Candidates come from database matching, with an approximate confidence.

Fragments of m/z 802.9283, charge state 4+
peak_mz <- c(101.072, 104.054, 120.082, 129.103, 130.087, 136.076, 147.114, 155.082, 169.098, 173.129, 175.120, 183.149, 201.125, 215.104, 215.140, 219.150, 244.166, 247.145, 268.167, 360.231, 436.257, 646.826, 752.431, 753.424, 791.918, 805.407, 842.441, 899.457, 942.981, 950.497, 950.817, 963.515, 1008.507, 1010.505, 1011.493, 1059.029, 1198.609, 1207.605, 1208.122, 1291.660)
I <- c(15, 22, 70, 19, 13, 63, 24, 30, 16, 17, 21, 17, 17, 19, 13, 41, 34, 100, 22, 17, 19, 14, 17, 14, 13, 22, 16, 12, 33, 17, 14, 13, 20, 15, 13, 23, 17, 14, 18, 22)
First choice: VFIPGLPAPSLTMSNTMPRPSTPLDGVSTPK
Estimated probability: 0.90
PTMs: none
Elemental formula: C143H234N36O43S2
Calculated mass: 3207.6672 Da
Intensity explained: 73%
From protein: Anaphase-promoting complex subunit 1 (ANAPC1, Q9H1A4)
Protein positions: 509-539
Measured neutral mass: 3207.684 Da
Stretches of unproven order: V1-F2, P4-L6, P7-A8, P9-L11, M17-R19, P20-T29
Peaks accounted for: {"y1": 147.11, "y2": 244.17, "y12": 1198.61, "y15++": 791.92, "y16++": 842.44, "y17++": 899.46, "y18++": 942.98, "y19++": 1008.51, "y20++": 1059.03, "y23++": 1207.61, "y23+++": 805.41, "y25++": 1291.66, "y28+++": 950.50, "b2": 247.15, "b3": 360.23, "y1-H2O": 129.10, "y1-NH3": 130.09, "a2": 219.15, "internal PG": 155.08, "internal PA": 169.10, "internal SL-CO": 173.13, "internal SL": 201.13, "internal LT": 215.14, "internal IPG": 268.17, "internal PGLPA": 436.26, "imm. M": 104.05, "imm. F": 120.08}

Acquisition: Taxonomy: Homo sapiens. Sample details: material: cell line; clinical group: cervical cancer; strain: ME180C13. The protein sample was treated with trypsin for digestion. Fragmentation mode: HCD.